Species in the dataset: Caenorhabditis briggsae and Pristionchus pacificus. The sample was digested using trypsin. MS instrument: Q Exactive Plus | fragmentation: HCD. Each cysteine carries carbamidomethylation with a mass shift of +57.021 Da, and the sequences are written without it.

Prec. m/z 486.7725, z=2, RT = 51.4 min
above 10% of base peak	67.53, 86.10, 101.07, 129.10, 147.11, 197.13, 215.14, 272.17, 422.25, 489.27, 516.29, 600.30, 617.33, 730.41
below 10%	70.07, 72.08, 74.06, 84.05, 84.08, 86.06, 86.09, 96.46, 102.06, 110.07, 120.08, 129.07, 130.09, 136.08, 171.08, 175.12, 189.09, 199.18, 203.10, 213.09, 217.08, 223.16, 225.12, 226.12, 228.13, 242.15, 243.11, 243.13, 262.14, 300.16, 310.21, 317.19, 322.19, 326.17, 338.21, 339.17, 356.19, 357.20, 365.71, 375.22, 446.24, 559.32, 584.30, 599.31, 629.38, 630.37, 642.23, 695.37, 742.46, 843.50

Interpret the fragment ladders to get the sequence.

The precursor's neutral mass is 971.530 Da, given m/z 486.7725 and charge 2+.

Here is the y series, read from the C-terminus and starting from water plus a proton (19.018):
y1 147.11: +128.09 = K
y2 262.14: +115.03 = D
y3 375.22: +113.08 = L/I
y4 489.27: +114.05 = N
y5 617.33: +128.06 = Q
y6 730.41: +113.08 = L/I
y7 843.50: +113.09 = L/I
The gap from the last y ion to the whole peptide (MH+) is 129.04, which corresponds to E

Assigned peptide ELIQNLDK, theoretical mass 971.529 Da. These steps cannot tell L from I.

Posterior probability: 0.99
Explained peaks:
imm(E-H2O) 84.05
imm(K-NH3) 84.08
imm(L/I) 86.10
imm(Q) 101.07
a1 102.06
y1-H2O 129.10
y1-NH3 130.09
y1 147.11
a2 215.14
b2-H2O 225.12
NL internal 228.13
IQ internal 242.15
QN internal 243.11
b2 243.13
y2 262.14
y5-H2O(2+) 300.16
b3-H2O 338.21
IQN internal 356.19
y6-NH3(2+) 357.20
y6(2+) 365.71
y3 375.22
y7(2+) 422.25
y4 489.27
y5-H2O 599.31
y5-NH3 600.30
y5 617.33
y6 730.41
y7 843.50